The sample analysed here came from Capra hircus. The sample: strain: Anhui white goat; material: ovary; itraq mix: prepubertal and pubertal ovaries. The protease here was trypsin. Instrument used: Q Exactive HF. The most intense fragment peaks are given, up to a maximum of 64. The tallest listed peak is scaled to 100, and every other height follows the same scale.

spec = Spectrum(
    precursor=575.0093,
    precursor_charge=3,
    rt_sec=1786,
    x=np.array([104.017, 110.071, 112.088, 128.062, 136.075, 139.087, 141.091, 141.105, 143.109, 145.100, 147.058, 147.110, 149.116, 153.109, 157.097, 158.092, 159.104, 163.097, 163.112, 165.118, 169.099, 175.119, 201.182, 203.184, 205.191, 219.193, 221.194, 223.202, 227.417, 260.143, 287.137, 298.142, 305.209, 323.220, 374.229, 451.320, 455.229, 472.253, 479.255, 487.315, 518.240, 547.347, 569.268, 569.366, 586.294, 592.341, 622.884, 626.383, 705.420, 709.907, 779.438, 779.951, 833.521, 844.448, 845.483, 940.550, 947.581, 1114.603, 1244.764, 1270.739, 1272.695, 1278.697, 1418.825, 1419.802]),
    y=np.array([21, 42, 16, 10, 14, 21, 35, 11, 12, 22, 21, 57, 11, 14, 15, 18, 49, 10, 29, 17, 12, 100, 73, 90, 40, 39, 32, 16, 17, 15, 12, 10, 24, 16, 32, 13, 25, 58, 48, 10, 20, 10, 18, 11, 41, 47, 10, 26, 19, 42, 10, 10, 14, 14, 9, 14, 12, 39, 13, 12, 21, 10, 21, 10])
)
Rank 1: [iTRAQ8plex]-C[Propionamide]LIK[iTRAQ8plex]NPAER
Confidence: high
PTMs: an iTRAQ 8-plex tag on the N-terminus, propionamide on C1 and an iTRAQ 8-plex tag on K4
Formula: C61[13C]14H131N21[15N]2O20S
Calculated monoisotopic mass: 1722.0072 Da
Error: -0.6 ppm
Share of listed intensity explained: 29%
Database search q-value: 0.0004
Order not shown by the fragments: P6-E8
Peaks accounted for:
- 112.09: R-17 immonium
- 158.09: y1-17
- 175.12: y1
- 287.14: y2-17
- 455.23: y4-17
- 472.25: y4
- 479.26: b1
- 569.27: y5-17
- 569.37: b4^2
- 586.29: y5
- 592.34: b2
- 622.88: y8^2
- 626.38: b5^2
- 705.42: b3
- 1244.76: y8